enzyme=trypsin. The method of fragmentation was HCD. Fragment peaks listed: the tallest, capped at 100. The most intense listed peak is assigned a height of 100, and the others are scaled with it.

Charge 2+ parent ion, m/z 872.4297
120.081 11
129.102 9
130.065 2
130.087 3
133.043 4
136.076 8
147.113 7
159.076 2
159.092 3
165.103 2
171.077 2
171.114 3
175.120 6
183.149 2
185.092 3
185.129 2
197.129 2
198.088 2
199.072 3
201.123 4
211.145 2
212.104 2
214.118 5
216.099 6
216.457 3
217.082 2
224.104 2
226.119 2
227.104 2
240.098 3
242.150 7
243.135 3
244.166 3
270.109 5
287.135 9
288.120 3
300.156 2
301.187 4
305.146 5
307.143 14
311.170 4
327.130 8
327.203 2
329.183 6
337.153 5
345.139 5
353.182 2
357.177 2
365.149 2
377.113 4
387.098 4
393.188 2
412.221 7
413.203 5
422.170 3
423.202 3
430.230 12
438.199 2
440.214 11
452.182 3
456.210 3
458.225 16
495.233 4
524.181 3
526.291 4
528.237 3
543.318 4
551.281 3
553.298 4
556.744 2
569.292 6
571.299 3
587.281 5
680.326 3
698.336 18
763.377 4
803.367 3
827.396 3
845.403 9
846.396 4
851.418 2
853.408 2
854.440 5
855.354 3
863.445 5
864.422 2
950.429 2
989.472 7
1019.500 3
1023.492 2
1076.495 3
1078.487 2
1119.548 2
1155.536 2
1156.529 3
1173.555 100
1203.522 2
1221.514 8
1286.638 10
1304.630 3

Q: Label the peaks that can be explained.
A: 159.092 is immonium W, 175.120 is y1, 198.088 is int SAG-H2O, 199.072 is b2-H2O, 216.099 is int SAG, 217.082 is b2, 242.150 is int AGL, 270.109 is b3-H2O, 288.120 is b3, 327.130 is b4-H2O, 329.183 is int SAGL, 345.139 is b4, 393.188 is y2, 430.230 is a5, 440.214 is b5-H2O, 458.225 is b5, 495.233 is y7++, 543.318 is a6, 553.298 is b6-H2O, 571.299 is b6, 587.281 is y9++, 763.377 is y5, 989.472 is y7, 1076.495 is y8, 1155.536 is y9-H2O, 1156.529 is y9-NH3, 1173.555 is y9, 1286.638 is y10

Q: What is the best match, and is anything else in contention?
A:
1) ESAGLIPSPELQEW(diox)R | 0.90